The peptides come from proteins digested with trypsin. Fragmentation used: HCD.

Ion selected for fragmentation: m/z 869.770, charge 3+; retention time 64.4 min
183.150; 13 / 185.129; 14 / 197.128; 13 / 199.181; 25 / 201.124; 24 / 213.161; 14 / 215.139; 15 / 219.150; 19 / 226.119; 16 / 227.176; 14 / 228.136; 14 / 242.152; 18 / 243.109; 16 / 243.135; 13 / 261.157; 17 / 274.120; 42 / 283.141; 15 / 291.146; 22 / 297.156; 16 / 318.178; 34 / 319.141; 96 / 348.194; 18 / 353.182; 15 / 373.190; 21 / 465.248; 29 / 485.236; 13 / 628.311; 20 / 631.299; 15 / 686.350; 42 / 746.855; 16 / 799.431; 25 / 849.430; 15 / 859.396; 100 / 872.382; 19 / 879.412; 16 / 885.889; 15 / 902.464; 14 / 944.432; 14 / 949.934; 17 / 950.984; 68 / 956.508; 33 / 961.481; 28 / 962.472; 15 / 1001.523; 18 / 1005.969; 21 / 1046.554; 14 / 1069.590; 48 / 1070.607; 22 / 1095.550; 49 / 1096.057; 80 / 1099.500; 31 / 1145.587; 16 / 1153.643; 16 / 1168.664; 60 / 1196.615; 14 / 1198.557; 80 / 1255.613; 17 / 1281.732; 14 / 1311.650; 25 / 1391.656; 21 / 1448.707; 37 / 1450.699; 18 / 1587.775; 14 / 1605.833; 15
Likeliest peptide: GNFVTSTPAQGVHLVNIDEYFGNK (near certain, 99%)
Modified residues: none
Calculated monoisotopic mass: 2606.2765 Da
Cleavages seen: 12 of 23
Order taken from the database: G1-F3, T5-T7, A9-V12, L14-V15, N16-I17, D18-E19, N23-K24
Peak annotations:
| m/z | ion |
|---|---|
| 261.157 | y2 |
| 318.178 | y3 |
| 465.248 | y4 |
| 628.311 | y5 |
| 872.382 | y7 |
| 1099.500 | y9 |
| 1311.650 | y11 |
| 1448.707 | y12 |
| 902.464 | y16++ |
| 950.984 | y17++ |
| 1095.550 | y20++ |
| 319.141 | b3 |
| 1587.775 | y14-NH3 |
| 291.146 | a3 |
| 297.156 | internal PAQ |
| 348.194 | internal FVT |
| 1096.057 | y20++ iso1 |